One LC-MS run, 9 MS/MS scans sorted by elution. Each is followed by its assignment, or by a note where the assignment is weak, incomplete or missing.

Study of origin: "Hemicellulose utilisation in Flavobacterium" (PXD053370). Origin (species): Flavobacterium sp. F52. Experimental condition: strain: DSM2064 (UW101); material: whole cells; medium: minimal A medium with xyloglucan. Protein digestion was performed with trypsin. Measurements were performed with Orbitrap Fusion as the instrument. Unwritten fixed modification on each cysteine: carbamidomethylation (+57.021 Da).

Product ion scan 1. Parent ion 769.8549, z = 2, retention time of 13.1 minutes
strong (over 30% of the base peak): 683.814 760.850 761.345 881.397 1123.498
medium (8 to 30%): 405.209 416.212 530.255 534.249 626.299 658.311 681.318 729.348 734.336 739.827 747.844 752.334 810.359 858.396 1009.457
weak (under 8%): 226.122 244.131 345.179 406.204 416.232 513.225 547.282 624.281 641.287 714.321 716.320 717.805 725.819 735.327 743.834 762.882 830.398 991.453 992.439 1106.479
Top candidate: ATDKNQAEFETER
Assignment confidence: 0.99
Modified residues: none
Monoisotopic mass: 1537.7009 Da
Assignments: {"p-NH3^2": 761.345, "p-H2O^2": 760.850, "y7": 881.397, "y9": 1123.498, "y11^2": 683.814, "y10^2": 626.299, "y5": 681.318, "y6": 810.359, "y8": 1009.457, "y12^2": 734.336, "b4": 416.212, "b5": 530.255, "y3": 405.209, "b8": 858.396, "b6": 658.311, "y4": 534.249, "b7": 729.348, "y9-NH3": 1106.479, "int(DK)": 244.131, "y12-NH3^2": 725.819, "b5-NH3": 513.225, "b6-NH3": 641.287, "a8": 830.398}

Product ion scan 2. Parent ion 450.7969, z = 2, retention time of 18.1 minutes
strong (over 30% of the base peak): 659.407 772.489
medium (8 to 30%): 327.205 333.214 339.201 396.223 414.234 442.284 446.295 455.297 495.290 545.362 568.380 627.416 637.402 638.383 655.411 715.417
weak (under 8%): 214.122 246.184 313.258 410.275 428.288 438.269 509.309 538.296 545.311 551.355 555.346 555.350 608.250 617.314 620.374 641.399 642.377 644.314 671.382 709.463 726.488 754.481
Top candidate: KINVLSVK
Assignment confidence: 0.99
Modified residues: none
Monoisotopic mass: 899.5804 Da
Assignments: {"y6": 659.407, "y7": 772.489, "y5": 545.362, "p-NH3^2": 442.284, "b6": 655.411, "y4": 446.295, "b6-NH3": 638.383, "y3": 333.214, "b6-H2O": 637.402, "int(NVLS)": 414.234, "b4": 455.297, "a6": 627.416, "b3-NH3": 339.201, "b5": 568.380, "b4-NH3": 438.269, "b7": 754.481, "y6-NH3": 642.377, "y6-H2O": 641.399, "y2": 246.184, "y4-H2O": 428.288, "b5-NH3": 551.355, "a7": 726.488}

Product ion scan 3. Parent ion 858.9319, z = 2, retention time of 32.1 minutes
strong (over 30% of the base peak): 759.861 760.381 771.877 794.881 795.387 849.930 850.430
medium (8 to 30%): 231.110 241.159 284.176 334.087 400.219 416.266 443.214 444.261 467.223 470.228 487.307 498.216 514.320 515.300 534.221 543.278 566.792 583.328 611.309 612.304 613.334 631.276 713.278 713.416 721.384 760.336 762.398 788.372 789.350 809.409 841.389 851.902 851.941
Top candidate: KAMLANMACSLIEHK
Assignment confidence: 0.90
Modified residues: only the fixed ones
Monoisotopic mass: 1715.8521 Da
Assignments: {"p-NH3^2": 850.430, "p-H2O^2": 849.930, "b7": 760.381, "y14^2 M+1": 795.387, "y14^2": 794.881, "b5": 515.300, "a4": 416.266, "a5": 487.307, "y2": 284.176, "b4": 444.261}

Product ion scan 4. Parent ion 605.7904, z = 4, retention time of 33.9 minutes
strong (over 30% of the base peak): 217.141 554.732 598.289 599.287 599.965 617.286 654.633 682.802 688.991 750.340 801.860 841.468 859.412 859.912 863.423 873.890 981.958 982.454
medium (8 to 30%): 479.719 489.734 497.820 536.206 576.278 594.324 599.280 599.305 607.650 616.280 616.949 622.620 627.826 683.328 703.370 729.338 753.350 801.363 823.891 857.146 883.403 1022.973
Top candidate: MILTPTYHVMQMYNVHQDAK
Assignment confidence: 0.60
Assignments: {"y16^3": 654.633, "a2": 217.141, "y14-NH3^2": 873.890, "y11^2": 682.802, "y10^2": 617.286, "y5": 598.289, "int(PTYHVM)": 729.338, "y17-H2O^2": 1022.973}

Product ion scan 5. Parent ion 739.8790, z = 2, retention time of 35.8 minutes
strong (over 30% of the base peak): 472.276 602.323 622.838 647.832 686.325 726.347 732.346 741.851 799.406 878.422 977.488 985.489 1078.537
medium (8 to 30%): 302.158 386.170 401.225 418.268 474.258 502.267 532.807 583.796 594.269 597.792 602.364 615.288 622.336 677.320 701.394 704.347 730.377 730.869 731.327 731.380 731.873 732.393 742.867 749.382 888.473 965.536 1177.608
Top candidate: GLMVTVENYPDLK
Assignment confidence: 0.99
Modified residues: none
Monoisotopic mass: 1477.7487 Da
Assignments: {"y9": 1078.537, "y7": 878.422, "y4": 472.276, "y6-NH3": 732.346, "y8": 977.488, "b5": 502.267, "y6": 749.382, "b4": 401.225, "y10": 1177.608, "b7": 730.377, "p-H2O^2": 730.869}

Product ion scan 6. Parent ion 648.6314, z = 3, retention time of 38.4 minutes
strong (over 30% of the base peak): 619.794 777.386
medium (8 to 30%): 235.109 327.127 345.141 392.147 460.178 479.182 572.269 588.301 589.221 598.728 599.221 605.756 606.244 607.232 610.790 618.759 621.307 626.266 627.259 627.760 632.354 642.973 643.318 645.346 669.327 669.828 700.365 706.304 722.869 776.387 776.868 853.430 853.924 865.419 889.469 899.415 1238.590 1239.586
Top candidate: FDESQVPEFSM(+15.99)SIFHK
Assignment confidence: 0.90
Modified residues: oxidation on M11
Monoisotopic mass: 1942.8771 Da
Assignments: {"y10^2": 619.794, "b6": 706.304, "y11^2 M+1": 669.828, "y11^2": 669.327, "b3": 392.147, "int(ESQ)": 345.141, "b5": 607.232, "y7": 865.419, "y10 M+1": 1239.586, "y13^2": 776.868, "a2": 235.109, "y10-H2O^2": 610.790, "b4": 479.182, "y10": 1238.590, "int(ESQ-H2O)": 327.127, "b5-H2O": 589.221}

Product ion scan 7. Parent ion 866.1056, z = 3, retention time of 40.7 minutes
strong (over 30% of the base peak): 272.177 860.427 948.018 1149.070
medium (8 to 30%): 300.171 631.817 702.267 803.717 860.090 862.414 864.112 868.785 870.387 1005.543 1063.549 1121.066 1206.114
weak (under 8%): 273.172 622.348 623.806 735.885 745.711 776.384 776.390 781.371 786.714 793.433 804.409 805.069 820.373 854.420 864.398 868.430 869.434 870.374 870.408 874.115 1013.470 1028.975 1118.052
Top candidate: WIGDDDPTLINDDRFAPAGVLAPK
Assignment confidence: 0.60
Assignments: {"y22^2": 1149.070, "a2": 272.177, "y18^2": 948.018, "p-NH3^3": 860.427, "b2": 300.171, "y19^2": 1005.543, "p-H2O^3": 860.090, "b6": 702.267, "y14^2": 735.885, "b9": 1013.470}

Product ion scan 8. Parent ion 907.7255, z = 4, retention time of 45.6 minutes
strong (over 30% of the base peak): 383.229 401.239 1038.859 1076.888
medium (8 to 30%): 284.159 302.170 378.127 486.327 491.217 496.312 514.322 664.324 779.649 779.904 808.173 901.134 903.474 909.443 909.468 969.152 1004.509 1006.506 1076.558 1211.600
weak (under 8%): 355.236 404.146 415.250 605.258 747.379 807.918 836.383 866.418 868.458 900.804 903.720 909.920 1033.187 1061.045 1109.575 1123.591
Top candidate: SLTVLPLAEEGWSSVHSVIDKDTFWDVIDKLK
Assignment confidence: 0.60
Assignments: {"y27^3": 1038.859, "y28^3 M+1": 1076.888, "b4": 401.239, "b4-H2O": 383.229, "b5-H2O": 496.312, "b5": 514.322, "y28^3": 1076.558, "b3-H2O": 284.159, "y26^3": 1006.506, "a5": 486.327, "p-NH3^4": 903.474, "b3": 302.170, "p-NH3^4 M+1": 903.720, "b20^2": 1061.045, "y14^2": 868.458, "y29^3": 1109.575}

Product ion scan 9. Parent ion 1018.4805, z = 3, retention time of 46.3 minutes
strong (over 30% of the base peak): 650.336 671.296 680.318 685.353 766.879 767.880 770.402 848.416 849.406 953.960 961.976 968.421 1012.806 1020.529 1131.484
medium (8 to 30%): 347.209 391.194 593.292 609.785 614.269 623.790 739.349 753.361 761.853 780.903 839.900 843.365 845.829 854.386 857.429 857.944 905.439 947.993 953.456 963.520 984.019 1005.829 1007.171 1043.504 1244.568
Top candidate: TVVQNDLSVDLNAYYNIYNDFMNTAR
Assignment confidence: 0.90
Modified residues: none
Monoisotopic mass: 3052.4237 Da
Source protein: Outer membrane receptor proteins, mostly Fe transport (BB050_01758, A0AAC9D1C6)
Protein positions: 722-747
Assignments: {"y8": 968.421, "y9": 1131.484, "b7": 770.402, "p-NH3^3": 1012.806, "y11-NH3^2": 671.296, "y6": 739.349, "y7": 854.386, "b8": 857.429, "y10": 1244.568, "int(YNI)": 391.194, "y10-NH3^2": 614.269}